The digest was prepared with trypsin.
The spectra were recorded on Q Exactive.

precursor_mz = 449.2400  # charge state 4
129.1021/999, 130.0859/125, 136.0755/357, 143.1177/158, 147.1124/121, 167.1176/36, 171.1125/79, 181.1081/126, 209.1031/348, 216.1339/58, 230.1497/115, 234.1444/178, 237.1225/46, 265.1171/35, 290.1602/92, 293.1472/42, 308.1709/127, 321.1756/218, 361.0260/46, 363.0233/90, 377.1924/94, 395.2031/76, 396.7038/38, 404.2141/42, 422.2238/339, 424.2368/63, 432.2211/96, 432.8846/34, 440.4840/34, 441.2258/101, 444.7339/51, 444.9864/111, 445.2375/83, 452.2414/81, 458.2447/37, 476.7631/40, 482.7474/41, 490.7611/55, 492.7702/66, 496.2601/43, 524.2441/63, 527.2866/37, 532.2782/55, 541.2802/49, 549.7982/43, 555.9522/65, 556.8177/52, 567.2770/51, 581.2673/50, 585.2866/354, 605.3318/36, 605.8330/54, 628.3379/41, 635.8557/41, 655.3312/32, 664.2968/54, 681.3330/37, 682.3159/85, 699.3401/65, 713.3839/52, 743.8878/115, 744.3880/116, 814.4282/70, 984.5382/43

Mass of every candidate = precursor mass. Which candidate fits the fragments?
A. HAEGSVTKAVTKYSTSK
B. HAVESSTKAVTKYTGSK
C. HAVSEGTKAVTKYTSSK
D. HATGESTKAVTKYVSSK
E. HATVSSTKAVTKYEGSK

The answer is HAVSEGTKAVTKYTSSK, option C. Matched b and y ions by option: 18 for A, 9 for B, 26 for C, 4 for D and 4 for E.

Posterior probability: 99%
Fragment ions:
y1-H2O 129.1021
y1-NH3 130.0859
Imm-Y 136.0755
int AV-CO 143.1177
y1 147.1124
int AV 171.1125
a2 181.1081
b2 209.1031
y2-H2O 216.1339
int TK 230.1497
y2 234.1444
int YT-CO 237.1225
int YT 265.1171
b3-H2O 290.1602
y5²⁺ 293.1472
b3 308.1709
y3 321.1756
b4-H2O 377.1924
b4 395.2031
b8-H2O²⁺ 396.7038
y4-H2O 404.2141
y4 422.2238
y12³⁺ 424.2368
b9-H2O²⁺ 432.2211
b9²⁺ 441.2258
p-H2O⁴⁺ 444.7339
p-NH3⁴⁺ 444.9864
p-NH3⁴⁺ iso1 445.2375
b13³⁺ 458.2447
b10²⁺ 490.7611
y9²⁺ 492.7702
y14³⁺ 496.2601
b5 524.2441
b11-H2O²⁺ 532.2782
b11²⁺ 541.2802
y10²⁺ 556.8177
y5-H2O 567.2770
b6 581.2673
y5 585.2866
b12²⁺ 605.3318
y12²⁺ 635.8557
b7-H2O 664.2968
b7 682.3159
y6 713.3839
y14²⁺ 743.8878
y14²⁺ iso1 744.3880
y7 814.4282
y9 984.5382